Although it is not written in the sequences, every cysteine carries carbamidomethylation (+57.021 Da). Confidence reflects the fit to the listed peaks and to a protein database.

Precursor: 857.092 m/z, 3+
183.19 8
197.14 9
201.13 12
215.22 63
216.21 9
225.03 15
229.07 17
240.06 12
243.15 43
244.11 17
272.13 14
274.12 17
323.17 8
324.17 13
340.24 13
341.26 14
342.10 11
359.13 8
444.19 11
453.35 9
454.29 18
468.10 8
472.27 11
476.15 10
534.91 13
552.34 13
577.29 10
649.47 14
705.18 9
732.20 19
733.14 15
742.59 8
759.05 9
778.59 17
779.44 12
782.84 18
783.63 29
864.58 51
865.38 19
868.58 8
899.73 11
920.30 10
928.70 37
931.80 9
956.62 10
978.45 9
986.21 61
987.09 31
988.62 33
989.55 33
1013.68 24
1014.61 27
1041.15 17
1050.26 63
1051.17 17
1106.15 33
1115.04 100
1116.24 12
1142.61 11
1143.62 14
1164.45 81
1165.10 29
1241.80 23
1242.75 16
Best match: EIVEQDQYTGRFDPIEFVEVR - 99%
Modified residues: none
Calculated monoisotopic mass: 2568.2496 Da
Explained intensity: 38%
Stretches of unproven order: E1-I2, V3-E4, Y8-F12, P14-I15, F17-E19, V20-R21
Explained peaks:
183.19 8 ?
197.14 9 ?
201.13 12 ?
215.22 63 a2
216.21 9 ?
225.03 15 ?
229.07 17 ?
240.06 12 ?
243.15 43 b2
244.11 17 ?
272.13 14 ?
274.12 17 y2
323.17 8 ?
324.17 13 b3-H2O
340.24 13 ?
341.26 14 ?
342.10 11 ?
359.13 8 ?
444.19 11 ?
453.35 9 b4-H2O
454.29 18 ?
468.10 8 ?
472.27 11 ?
476.15 10 ?
534.91 13 ?
552.34 13 y9++
577.29 10 ?
649.47 14 y5
705.18 9 ?
732.20 19 ?
733.14 15 ?
742.59 8 ?
759.05 9 ?
778.59 17 y6
779.44 12 ?
782.84 18 ?
783.63 29 ?
864.58 51 y14++
865.38 19 ?
868.58 8 ?
899.73 11 ?
920.30 10 ?
928.70 37 y15++
931.80 9 ?
956.62 10 ?
978.45 9 ?
986.21 61 y16++
987.09 31 ?
988.62 33 y8
989.55 33 ?
1013.68 24 ?
1014.61 27 ?
1041.15 17 ?
1050.26 63 y17++
1051.17 17 ?
1106.15 33 ?
1115.04 100 ?
1116.24 12 ?
1142.61 11 ?
1143.62 14 ?
1164.45 81 y19++
1165.10 29 ?
1241.80 23 ?
1242.75 16 ?

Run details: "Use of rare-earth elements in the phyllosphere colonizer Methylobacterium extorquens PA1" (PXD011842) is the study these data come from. The sample originates from Methylorubrum extorquens PA1. Recorded for this sample: strain: PA1; material: bacterial cells. Proteolysis: trypsin. Tandem mass spectra were obtained on Orbitrap Fusion by means of HCD fragmentation. Low-resolution MS/MS; allow 0.5 m/z on fragment masses.